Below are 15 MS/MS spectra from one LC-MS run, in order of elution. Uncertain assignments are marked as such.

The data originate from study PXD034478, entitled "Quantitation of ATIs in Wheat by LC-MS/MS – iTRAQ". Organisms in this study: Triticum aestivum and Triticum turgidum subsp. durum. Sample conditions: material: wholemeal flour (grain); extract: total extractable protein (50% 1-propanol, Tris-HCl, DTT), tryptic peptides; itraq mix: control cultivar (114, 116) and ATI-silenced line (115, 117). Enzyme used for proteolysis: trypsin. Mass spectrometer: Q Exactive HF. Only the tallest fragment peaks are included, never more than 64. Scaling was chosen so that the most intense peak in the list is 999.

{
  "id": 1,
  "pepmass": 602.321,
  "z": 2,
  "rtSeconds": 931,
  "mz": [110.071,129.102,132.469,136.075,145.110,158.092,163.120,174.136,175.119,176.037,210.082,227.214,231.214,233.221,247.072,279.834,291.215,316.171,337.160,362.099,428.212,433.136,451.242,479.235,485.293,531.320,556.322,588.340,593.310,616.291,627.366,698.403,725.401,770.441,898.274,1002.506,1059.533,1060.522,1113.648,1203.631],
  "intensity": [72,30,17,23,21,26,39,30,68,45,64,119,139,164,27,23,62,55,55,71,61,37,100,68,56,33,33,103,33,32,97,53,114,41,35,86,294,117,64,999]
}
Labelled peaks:
m/z 175.12: y1
m/z 531.32: y5
m/z 588.34: y6
m/z 725.40: y7
m/z 1002.51: y10
m/z 316.17: b3
m/z 479.24: b4
m/z 616.29: b5
m/z 337.16: b6 2+
m/z 158.09: y1-NH3
m/z 428.21: b8-H2O 2+
m/z 174.14: a1
m/z 451.24: a4
m/z 593.31: precursor-H2O 2+
m/z 1203.63: precursor
m/z 110.07: immonium H
m/z 136.08: immonium Y
m/z 145.11: cleaved tag
Candidates:
1. [iTRAQ4plex]-GGGYHGVTVGR	very strong

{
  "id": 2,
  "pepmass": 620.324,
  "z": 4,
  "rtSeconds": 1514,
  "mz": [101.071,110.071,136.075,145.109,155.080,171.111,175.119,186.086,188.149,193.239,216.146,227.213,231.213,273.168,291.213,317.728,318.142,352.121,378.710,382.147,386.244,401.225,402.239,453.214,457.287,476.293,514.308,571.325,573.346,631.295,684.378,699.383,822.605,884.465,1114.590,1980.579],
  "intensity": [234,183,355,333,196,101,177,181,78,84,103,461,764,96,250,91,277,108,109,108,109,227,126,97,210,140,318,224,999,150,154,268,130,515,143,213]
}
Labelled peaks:
m/z 291.21: y1
m/z 476.29: y3
m/z 573.35: y4
m/z 1114.59: y9
m/z 273.17: b1
m/z 401.23: b2
m/z 514.31: b3
m/z 571.33: b4
m/z 699.38: b5
m/z 884.47: b7
m/z 402.24: y2-NH3
m/z 684.38: y5-NH3
m/z 155.08: int. PG
m/z 171.11: int. LG
m/z 186.09: int. GQ
m/z 318.14: int. PGY
m/z 101.07: immonium Q
m/z 136.08: immonium Y
m/z 145.11: cleaved tag
Candidates:
1. [iTRAQ4plex]-QQLGQGQPGYYPTSQQPGQK[iTRAQ4plex]	very strong

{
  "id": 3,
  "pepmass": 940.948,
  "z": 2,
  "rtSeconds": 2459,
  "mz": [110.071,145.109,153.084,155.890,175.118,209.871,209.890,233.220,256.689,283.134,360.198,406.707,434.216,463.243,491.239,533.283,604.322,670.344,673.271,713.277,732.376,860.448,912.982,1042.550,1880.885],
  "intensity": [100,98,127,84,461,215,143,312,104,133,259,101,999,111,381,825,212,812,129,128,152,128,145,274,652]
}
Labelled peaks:
m/z 175.12: y1
m/z 434.22: y3
m/z 533.28: y4
m/z 670.34: y5
m/z 360.20: b2
m/z 491.24: b3
m/z 604.32: b4
m/z 732.38: b5
m/z 1042.55: b8-H2O
m/z 463.24: a3
m/z 110.07: immonium H
m/z 145.11: cleaved tag
Candidates:
1. [iTRAQ4plex]-SQMLQQSIC[Methylthio]HVMQR picked at isotope +2	strong

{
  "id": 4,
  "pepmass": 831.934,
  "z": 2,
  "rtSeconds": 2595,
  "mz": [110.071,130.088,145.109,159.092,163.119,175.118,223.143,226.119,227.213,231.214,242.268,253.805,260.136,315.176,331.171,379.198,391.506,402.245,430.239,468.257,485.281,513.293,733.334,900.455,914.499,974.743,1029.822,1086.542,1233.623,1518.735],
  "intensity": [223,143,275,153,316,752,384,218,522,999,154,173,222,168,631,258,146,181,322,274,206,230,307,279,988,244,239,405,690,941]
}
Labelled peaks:
m/z 175.12: y1
m/z 485.28: y5
m/z 914.50: y10
m/z 1086.54: y12
m/z 1233.62: y13
m/z 260.14: b1
m/z 331.17: b2
m/z 430.24: b3
m/z 468.26: y5-NH3
m/z 402.25: a3
m/z 226.12: int. APG
m/z 145.11: cleaved tag
Candidates:
1. [iTRAQ4plex]-N[Deamidated]AVFGDSSALAPGGVR	strong

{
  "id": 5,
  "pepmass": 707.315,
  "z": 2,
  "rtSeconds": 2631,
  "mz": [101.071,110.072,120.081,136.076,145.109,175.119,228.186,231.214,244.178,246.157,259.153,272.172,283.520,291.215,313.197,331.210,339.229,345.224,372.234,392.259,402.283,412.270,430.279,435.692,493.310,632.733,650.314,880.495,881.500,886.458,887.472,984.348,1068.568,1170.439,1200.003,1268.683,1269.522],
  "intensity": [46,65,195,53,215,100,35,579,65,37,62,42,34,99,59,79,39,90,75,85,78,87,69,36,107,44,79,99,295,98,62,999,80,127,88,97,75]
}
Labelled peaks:
m/z 175.12: y1
m/z 984.35: y10
m/z 1170.44: y12
m/z 244.18: b1
m/z 331.21: b2
m/z 430.28: b3
m/z 313.20: b2-H2O
m/z 412.27: b3-H2O
m/z 402.28: a3
m/z 145.11: cleaved tag
Candidates:
1. [iTRAQ4plex]-VSVPGGGC[Methylthio]C[Methylthio]SGVR	weak

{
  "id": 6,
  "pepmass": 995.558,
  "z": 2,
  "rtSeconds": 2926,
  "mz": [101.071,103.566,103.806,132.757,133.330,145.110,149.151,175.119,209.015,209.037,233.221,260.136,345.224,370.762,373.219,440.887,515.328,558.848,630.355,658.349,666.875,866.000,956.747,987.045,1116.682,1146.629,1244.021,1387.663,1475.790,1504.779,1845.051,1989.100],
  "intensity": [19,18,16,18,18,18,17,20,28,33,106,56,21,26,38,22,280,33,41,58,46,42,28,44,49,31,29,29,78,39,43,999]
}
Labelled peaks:
m/z 175.12: y1
m/z 345.22: y3
m/z 515.33: y5
m/z 630.36: y6
m/z 1116.68: y9
m/z 558.85: y9 2+
m/z 666.88: y11 2+
m/z 1504.78: y13
m/z 866.00: y15 2+
m/z 260.14: b1
m/z 373.22: b2
m/z 658.35: b5
m/z 1146.63: b8
m/z 1475.79: b11
m/z 987.05: precursor-NH3 2+
m/z 145.11: cleaved tag
Candidates:
1. [iTRAQ4plex]-DLLGDTDK[iTRAQ4plex]LTN[Deamidated]VALGR	very strong

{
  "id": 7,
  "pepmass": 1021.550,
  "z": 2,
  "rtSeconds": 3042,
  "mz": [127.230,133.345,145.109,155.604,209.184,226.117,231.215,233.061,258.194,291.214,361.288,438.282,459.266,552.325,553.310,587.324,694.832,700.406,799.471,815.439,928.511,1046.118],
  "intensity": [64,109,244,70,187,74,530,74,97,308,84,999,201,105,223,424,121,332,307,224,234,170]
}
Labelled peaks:
m/z 291.21: y1
m/z 438.28: y2
m/z 553.31: y3
m/z 815.44: y5
m/z 258.19: b1
m/z 459.27: b3
m/z 587.32: b4
m/z 700.41: b5
m/z 799.47: b6
m/z 928.51: b7
m/z 145.11: cleaved tag
Candidates:
1. [iTRAQ4plex]-LSNQLVEGQNYVN[Deamidated]FK[iTRAQ4plex]	strong

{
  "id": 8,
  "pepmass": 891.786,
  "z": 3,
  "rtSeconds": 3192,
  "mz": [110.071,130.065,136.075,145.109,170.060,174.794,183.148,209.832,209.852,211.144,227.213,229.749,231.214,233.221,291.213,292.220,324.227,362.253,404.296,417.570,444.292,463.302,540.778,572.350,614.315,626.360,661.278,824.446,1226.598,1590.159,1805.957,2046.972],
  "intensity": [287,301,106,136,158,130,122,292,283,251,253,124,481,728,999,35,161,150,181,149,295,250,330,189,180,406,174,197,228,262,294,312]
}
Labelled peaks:
m/z 291.21: y1
m/z 362.25: y2
m/z 463.30: y3
m/z 626.36: y4
m/z 572.35: b5
m/z 824.45: b7
m/z 540.78: b9 2+
m/z 614.32: b10 2+
m/z 110.07: immonium H
m/z 136.08: immonium Y
m/z 145.11: cleaved tag
Candidates:
1. [iTRAQ4plex]-GLTGVHDQQFEESFTNIYTAK[iTRAQ4plex]	strong

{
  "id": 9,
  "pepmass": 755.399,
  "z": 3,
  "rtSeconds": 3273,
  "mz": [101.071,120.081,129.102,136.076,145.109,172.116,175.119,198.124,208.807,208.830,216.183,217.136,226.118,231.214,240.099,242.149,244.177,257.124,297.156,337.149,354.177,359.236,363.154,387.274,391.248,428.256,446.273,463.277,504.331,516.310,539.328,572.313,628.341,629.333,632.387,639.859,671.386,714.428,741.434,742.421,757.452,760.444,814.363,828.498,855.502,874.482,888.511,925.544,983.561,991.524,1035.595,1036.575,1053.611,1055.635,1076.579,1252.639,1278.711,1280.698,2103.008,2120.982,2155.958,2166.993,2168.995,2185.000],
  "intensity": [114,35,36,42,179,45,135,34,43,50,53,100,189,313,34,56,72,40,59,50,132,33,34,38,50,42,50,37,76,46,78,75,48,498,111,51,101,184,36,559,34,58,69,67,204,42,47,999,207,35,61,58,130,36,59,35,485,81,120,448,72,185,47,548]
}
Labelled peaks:
m/z 175.12: y1
m/z 359.24: y3
m/z 244.18: b1
m/z 391.25: b2
m/z 504.33: b3
m/z 632.39: b4
m/z 760.44: b5
m/z 888.51: b6
m/z 216.18: a1
m/z 101.07: immonium Q
m/z 120.08: immonium F
m/z 145.11: cleaved tag
Candidates:
1. [iTRAQ4plex]-VFLQQQC[Methylthio]SPVAMPQRLAR picked at isotope +2	moderate

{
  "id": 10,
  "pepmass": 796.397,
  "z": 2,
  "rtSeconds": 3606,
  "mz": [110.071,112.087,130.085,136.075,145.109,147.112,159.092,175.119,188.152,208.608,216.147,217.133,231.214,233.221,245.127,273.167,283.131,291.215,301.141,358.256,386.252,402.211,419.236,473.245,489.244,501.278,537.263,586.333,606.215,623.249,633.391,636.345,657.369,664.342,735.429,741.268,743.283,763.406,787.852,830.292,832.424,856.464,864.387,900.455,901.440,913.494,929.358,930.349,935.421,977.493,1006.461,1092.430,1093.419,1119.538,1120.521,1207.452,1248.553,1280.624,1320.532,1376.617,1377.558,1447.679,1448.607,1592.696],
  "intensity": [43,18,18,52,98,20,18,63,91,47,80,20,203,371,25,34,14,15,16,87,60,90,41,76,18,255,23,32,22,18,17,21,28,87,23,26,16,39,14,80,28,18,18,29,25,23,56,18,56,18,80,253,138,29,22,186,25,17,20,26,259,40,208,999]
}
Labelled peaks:
m/z 175.12: y1
m/z 623.25: y5
m/z 864.39: y7
m/z 935.42: y8
m/z 1006.46: y9
m/z 1119.54: y10
m/z 216.15: b1
m/z 473.25: b3
m/z 586.33: b4
m/z 657.37: b5
m/z 856.46: b7
m/z 606.22: y5-NH3
m/z 188.15: a1
m/z 112.09: immonium R-NH3
m/z 145.11: cleaved tag
Candidates:
1. [iTRAQ4plex]-AQ[Deamidated]QLAAQLPAMC[Methylthio]R	weak
2. [iTRAQ4plex]-AQQ[Deamidated]LAAQLPAMC[Methylthio]R	weak

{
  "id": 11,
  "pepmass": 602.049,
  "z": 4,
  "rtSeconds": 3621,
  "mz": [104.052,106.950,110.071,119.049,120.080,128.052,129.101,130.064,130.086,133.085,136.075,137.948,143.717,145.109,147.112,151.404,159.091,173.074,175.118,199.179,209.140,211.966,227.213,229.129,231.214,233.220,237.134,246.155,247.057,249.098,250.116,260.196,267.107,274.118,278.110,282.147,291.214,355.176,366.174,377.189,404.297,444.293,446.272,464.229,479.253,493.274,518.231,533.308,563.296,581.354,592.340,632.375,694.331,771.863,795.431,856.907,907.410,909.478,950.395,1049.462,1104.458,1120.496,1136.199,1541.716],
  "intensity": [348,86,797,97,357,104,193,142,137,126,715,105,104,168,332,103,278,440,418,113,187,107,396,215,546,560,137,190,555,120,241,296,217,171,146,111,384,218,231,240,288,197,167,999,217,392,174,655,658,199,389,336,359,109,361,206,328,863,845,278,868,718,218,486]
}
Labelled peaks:
m/z 175.12: y1
m/z 246.16: y2
m/z 377.19: y3
m/z 464.23: y4
m/z 563.30: y5
m/z 282.15: y5 2+
m/z 694.33: y6
m/z 907.41: y16 2+
m/z 493.27: b4
m/z 592.34: b5
m/z 1541.72: b13
m/z 229.13: y2-NH3
m/z 199.18: a2
m/z 366.17: int. EHV
m/z 104.05: immonium M
m/z 110.07: immonium H
m/z 120.08: immonium F
Candidates:
1. ILEHVPFGFDRDDVAMVSMAR	strong

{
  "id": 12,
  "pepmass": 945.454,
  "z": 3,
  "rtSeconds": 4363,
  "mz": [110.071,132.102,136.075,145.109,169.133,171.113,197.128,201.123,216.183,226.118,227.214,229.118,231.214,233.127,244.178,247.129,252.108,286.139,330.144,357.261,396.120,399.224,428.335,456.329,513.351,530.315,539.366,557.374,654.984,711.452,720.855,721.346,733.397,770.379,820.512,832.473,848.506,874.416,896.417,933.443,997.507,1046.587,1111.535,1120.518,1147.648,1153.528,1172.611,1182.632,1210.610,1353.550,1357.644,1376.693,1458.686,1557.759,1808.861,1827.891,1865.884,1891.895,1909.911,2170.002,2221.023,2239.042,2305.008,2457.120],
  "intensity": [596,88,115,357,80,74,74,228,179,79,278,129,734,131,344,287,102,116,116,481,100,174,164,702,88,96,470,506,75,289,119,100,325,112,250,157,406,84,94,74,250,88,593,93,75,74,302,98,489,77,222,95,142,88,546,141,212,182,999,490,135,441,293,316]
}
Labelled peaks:
m/z 132.10: y1
m/z 247.13: y2
m/z 530.32: y5
m/z 244.18: b1
m/z 357.26: b2
m/z 456.33: b3
m/z 557.37: b4
m/z 711.45: b6
m/z 848.51: b7
m/z 997.51: b8
m/z 1111.54: b9
m/z 1210.61: b10
m/z 229.12: y2-H2O
m/z 399.22: y4-H2O
m/z 539.37: b4-H2O
m/z 216.18: a1
m/z 428.34: a3
m/z 820.51: a7
m/z 171.11: int. LG
m/z 201.12: int. VT
m/z 252.11: int. HN
m/z 286.14: int. GLD
m/z 110.07: immonium H
m/z 136.08: immonium Y
m/z 145.11: cleaved tag
Candidates:
1. [iTRAQ4plex]-VLVTPGHC[Methylthio]NVMTVHNTPYC[Methylthio]LGLDI picked at isotope +2	moderate
2. [iTRAQ4plex]-VLVTPGHC[Methylthio]NVMTVHN[Deamidated]TPYC[Methylthio]LGLDI picked at isotope +1	very weak

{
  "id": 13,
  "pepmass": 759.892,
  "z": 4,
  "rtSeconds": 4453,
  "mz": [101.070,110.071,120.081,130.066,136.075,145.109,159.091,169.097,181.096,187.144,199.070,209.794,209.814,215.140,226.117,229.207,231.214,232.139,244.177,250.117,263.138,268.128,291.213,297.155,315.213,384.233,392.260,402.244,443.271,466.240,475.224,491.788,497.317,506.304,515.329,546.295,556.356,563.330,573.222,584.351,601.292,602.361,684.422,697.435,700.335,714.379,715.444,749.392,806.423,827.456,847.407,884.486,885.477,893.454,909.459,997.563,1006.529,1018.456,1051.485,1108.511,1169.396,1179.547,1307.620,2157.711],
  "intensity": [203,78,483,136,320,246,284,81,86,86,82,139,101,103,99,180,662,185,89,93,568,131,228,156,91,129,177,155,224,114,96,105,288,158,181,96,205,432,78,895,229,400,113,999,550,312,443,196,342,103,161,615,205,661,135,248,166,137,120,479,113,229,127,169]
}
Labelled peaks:
m/z 232.14: y2
m/z 475.22: y5
m/z 700.34: y7
m/z 847.41: y8
m/z 1051.49: y10
m/z 1108.51: y11
m/z 1179.55: y12
m/z 1307.62: y13
m/z 601.29: b4
m/z 714.38: b5
m/z 827.46: b6
m/z 884.49: b7
m/z 997.56: b8
m/z 315.21: a2
m/z 297.16: int. PAQ
m/z 101.07: immonium Q
m/z 120.08: immonium F
m/z 136.08: immonium Y
m/z 145.11: cleaved tag
Candidates:
1. [iTRAQ4plex]-TPEEILGIVYGTGSPAQAGGFFPQGADGR	strong

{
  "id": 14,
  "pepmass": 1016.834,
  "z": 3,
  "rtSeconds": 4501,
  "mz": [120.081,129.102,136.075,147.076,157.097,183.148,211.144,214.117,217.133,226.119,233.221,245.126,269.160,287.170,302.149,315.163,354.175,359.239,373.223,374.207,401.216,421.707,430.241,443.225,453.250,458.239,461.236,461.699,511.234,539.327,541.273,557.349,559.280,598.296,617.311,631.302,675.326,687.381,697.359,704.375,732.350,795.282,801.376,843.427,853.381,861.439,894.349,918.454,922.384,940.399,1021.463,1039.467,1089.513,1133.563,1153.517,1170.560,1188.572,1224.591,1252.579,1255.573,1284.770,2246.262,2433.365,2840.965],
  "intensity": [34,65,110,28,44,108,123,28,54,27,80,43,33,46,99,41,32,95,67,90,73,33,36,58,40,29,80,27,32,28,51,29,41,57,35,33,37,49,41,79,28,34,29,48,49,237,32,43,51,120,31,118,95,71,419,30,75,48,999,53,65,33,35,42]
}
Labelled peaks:
m/z 147.08: y2
m/z 461.24: y6
m/z 861.44: y10
m/z 359.24: b2
m/z 557.35: b4
m/z 704.38: b5
m/z 853.38: b6
m/z 940.40: b7
m/z 1039.47: b8
m/z 1153.52: b9
m/z 1252.58: b10
m/z 443.23: y6-H2O
m/z 843.43: y10-H2O
m/z 539.33: b4-H2O
m/z 922.38: b7-H2O
m/z 1021.46: b8-H2O
m/z 1089.51: b9-CH4SO
m/z 1224.59: a10
m/z 129.10: int. GV-CO
m/z 157.10: int. GV
m/z 183.15: int. LP-CO
m/z 211.14: int. LP
m/z 214.12: int. VN
m/z 217.13: int. PF-CO
m/z 245.13: int. PF
m/z 302.15: int. PFG
m/z 315.16: int. GVGT
m/z 374.21: int. PLY
m/z 401.22: int. VPFG
m/z 458.24: int. PFGVG
m/z 120.08: immonium F
m/z 136.08: immonium Y
Candidates:
1. [iTRAQ4plex]-TLPTM[Oxidation]C[Methylthio]SVNVPLYSSTTSVPFGVGTGVGA	strong

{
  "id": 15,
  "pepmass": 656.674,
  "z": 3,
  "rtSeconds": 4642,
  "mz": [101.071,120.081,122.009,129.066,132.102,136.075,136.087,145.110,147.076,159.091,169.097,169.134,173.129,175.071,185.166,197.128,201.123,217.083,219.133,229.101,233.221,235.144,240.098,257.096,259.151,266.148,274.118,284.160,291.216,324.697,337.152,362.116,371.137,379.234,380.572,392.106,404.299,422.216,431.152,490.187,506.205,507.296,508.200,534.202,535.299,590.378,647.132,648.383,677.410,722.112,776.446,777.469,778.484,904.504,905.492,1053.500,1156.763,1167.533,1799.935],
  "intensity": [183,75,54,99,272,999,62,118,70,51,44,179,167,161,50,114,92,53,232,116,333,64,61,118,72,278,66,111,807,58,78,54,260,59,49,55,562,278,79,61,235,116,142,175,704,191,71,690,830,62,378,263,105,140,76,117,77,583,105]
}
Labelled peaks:
m/z 132.10: y1
m/z 219.13: y2
m/z 259.15: b1
m/z 422.22: b2
m/z 535.30: b3
m/z 648.38: b4
m/z 776.45: b5
m/z 904.50: b6
m/z 1053.50: b7
m/z 1167.53: b8
m/z 201.12: y2-H2O
m/z 507.30: a3
m/z 266.15: int. PVS-H2O
m/z 284.16: int. PVS
m/z 392.11: int. QC[Methylthio]N
m/z 101.07: immonium Q
m/z 136.08: immonium Y
m/z 145.11: cleaved tag
Candidates:
1. [iTRAQ4plex]-NYLLQQC[Methylthio]NPVSLVSSL	very strong